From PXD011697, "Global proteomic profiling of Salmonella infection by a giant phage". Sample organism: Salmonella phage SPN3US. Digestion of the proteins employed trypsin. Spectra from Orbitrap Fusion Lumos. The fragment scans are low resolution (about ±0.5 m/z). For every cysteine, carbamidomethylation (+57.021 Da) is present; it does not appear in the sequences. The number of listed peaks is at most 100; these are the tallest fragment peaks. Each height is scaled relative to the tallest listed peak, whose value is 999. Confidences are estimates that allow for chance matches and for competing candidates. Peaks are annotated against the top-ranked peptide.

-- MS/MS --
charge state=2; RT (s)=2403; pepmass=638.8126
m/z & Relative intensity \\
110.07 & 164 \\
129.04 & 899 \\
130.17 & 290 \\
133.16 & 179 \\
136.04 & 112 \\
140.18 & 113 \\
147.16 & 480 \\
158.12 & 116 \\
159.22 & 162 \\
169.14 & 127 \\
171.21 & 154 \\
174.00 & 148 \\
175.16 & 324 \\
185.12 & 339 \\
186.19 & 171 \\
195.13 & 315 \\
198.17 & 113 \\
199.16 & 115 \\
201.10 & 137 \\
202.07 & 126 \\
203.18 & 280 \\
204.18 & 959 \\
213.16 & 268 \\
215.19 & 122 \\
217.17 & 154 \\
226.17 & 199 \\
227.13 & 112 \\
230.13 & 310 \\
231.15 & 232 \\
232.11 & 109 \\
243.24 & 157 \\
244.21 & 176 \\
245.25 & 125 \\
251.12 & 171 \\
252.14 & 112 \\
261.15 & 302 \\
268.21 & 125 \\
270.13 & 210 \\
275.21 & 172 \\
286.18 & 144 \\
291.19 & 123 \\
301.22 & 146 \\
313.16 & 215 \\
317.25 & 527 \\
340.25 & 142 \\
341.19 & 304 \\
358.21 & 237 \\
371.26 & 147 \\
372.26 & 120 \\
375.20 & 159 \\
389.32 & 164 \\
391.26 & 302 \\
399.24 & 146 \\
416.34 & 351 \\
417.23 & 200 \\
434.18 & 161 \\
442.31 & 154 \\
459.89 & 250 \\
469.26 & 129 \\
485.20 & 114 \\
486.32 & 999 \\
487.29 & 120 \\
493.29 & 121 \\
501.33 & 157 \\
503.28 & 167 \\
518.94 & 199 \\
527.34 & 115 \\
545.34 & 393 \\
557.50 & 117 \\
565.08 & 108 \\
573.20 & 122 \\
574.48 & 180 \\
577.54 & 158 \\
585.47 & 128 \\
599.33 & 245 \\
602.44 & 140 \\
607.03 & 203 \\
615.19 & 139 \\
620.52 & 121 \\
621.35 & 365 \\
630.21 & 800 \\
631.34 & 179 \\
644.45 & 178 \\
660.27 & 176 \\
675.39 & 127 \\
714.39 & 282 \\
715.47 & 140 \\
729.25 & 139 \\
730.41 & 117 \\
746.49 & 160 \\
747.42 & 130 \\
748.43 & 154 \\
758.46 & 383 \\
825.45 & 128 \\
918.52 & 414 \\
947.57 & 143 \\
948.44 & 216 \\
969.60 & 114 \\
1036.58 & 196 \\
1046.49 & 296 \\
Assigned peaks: y1 (147.16), y2 (204.18), y3 (317.25), y4 (416.34), y5 (545.34), y6 (644.45), y7 (758.46), y8 (918.52), y8(2+) (459.89), y10 (1046.49), y11(2+) (574.48), b2 (231.15), y1-H2O (129.04), y5-H2O (527.34), b2-H2O (213.16), b3-H2O (270.13), b4-H2O (341.19), a2 (203.18), parent-H2O(2+) (630.21)
Peptide: ETGACNVQ[Deamidated]VIGK - 98%
Calculated mass: 1275.6129 Da | Mass error: -1.8 ppm | Matched intensity: 34% | Cleavages seen: 10 of 11 | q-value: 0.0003 | Measured neutral mass: 1275.611 Da | Stretches of unproven order: G3-A4